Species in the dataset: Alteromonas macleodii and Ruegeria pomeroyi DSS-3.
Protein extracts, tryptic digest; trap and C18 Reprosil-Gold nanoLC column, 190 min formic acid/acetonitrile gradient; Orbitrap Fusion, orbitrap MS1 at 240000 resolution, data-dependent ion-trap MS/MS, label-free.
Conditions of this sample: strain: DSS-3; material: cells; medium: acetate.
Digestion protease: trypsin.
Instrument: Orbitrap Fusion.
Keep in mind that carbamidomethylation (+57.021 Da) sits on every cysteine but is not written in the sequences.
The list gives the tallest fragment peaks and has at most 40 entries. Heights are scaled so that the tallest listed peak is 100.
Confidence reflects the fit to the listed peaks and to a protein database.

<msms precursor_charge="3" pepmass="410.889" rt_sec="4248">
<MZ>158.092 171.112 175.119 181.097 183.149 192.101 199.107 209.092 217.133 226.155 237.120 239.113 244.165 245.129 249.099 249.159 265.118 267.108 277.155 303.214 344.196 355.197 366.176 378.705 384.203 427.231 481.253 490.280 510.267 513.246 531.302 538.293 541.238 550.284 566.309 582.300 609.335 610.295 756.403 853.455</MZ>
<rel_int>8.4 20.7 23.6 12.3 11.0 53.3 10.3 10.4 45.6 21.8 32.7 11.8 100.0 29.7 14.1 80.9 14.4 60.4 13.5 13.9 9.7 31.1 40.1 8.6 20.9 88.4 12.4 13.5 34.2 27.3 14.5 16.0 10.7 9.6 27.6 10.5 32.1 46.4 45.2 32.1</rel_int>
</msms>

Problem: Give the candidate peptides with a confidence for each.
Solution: LYTPFVHEPK (0.99)

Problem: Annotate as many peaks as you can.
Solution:
171.11 TP-CO internal
181.10 TP-H2O internal
199.11 TP internal
217.13 PF-CO internal
226.16 y2-H2O
239.11 HE-CO internal
244.17 y2
245.13 PF internal
249.10 HE-H2O internal
249.16 a2
265.12 YT internal
267.11 HE internal
277.16 b2
344.20 PFV internal
355.20 y3-H2O
366.18 VHE internal
378.71 y6++
384.20 FVH internal
427.23 y7++
481.25 PFVH internal
510.27 y4
513.25 FVHE internal
550.28 y9-H2O++
609.34 y5
610.30 PFVHE internal
756.40 y6
853.46 y7

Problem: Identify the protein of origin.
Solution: 7-cyano-7-deazaguanine synthase (queC, Q5LM13, Ruegeria pomeroyi), residues 156 to 165.

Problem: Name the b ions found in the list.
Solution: b2.

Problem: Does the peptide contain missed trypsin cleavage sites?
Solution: There are none.